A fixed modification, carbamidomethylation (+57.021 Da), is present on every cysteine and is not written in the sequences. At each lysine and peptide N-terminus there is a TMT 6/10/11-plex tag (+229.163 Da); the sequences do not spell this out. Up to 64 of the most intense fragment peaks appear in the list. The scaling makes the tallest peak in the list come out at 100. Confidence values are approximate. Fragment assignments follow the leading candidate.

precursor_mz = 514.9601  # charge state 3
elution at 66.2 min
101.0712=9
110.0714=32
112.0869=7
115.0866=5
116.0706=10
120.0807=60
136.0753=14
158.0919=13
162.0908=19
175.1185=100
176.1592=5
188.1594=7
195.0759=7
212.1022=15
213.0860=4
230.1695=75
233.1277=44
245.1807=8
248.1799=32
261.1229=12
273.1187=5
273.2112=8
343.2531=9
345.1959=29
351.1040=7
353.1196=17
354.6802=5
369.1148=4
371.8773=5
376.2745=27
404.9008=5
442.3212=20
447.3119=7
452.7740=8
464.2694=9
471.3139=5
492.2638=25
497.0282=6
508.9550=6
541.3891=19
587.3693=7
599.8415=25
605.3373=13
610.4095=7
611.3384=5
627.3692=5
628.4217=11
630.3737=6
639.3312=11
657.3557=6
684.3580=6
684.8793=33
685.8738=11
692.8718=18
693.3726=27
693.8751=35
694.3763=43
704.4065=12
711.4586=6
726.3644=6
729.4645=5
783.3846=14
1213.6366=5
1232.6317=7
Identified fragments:
ion	m/z
y(1) +R	175.12
y(6)(2+)	452.77
y(8)(2+) +FF	599.84
b(1) +D	345.20
b(2) +F	492.26
b(3) +F	639.33
b(4) +S	726.36
b(5) +G	783.38
b(7)(2+) +LK	627.37
b(8)(2+) +D	684.88
y(1)-17	158.09
y(2)-17	273.12
y(3)-17	630.37
a(2)	464.27
a(3)	611.34
precursor-18(3+)	508.96
imm R-17	112.09
imm F	120.08
intact tag	230.17
Potential peptides:
- DFFSGLKDR - confident, 99%
Modified residues: only the fixed ones
Molecular formula: C65[13C]8H113N15[15N]2O19
Monoisotopic mass: 1541.8608 Da
Intensity explained: 43%
Backbone bonds with an ion: 7 of 8
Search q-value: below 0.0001
From protein: AT-rich interactive domain-containing protein 5A (Arid5a, Q3U108)
Organism: Mus musculus
Stretches of unproven order: L6-K7

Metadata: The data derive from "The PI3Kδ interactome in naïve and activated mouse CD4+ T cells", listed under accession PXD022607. Material from Mus musculus was analysed. Experimental condition: material: CD4+ T cell blasts; extract: streptavidin affinity purification; mixed: p110δ-AviTag vs control pull-down, unstimulated vs TCR-stimulated. The protease here was trypsin. Spectra were recorded on Q Exactive Plus using HCD fragmentation.